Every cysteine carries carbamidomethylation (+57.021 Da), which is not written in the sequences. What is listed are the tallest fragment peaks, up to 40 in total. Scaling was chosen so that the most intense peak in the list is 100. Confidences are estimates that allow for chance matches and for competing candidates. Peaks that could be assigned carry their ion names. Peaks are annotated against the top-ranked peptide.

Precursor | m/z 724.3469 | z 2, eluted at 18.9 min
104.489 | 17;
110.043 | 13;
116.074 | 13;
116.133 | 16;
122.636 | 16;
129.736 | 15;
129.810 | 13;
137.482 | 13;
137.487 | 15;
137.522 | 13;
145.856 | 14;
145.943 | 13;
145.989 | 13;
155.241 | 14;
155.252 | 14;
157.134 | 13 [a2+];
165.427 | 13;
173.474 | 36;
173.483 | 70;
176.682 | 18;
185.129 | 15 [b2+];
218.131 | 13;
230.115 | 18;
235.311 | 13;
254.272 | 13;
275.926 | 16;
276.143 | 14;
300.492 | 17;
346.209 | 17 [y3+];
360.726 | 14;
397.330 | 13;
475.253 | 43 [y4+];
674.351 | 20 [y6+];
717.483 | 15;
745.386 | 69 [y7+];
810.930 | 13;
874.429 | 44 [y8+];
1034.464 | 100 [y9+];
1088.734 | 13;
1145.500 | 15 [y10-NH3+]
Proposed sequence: LATQCEAAQEAQK
Estimated confidence: very high, 99%
Other contenders: none close
PTMs: only the fixed ones | Chemical formula: C58H98N18O23S | Precursor mass error: +1.3 ppm | Protein: Outer membrane protein OmpH, putative (DVU_2370, Q729I1) | Precursor neutral mass: 1446.679 Da | Order not shown by the fragments: L1-A2, T3-Q4, A8-Q9, A11-K13

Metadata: The biological material was derived from Nitratidesulfovibrio vulgaris str. Hildenborough. Conditions of this sample: strain: Hildenborough DSM 644; material: whole cell pellet; treatment: no sulfamethoxazole; dose: 0 µM; medium: hydrogen, acetate, sulfate; time: day 31, late stationary phase; extract: tryptic digest of crude extract. Protease: trypsin. Note that the data were acquired on Orbitrap Fusion with HCD fragmentation.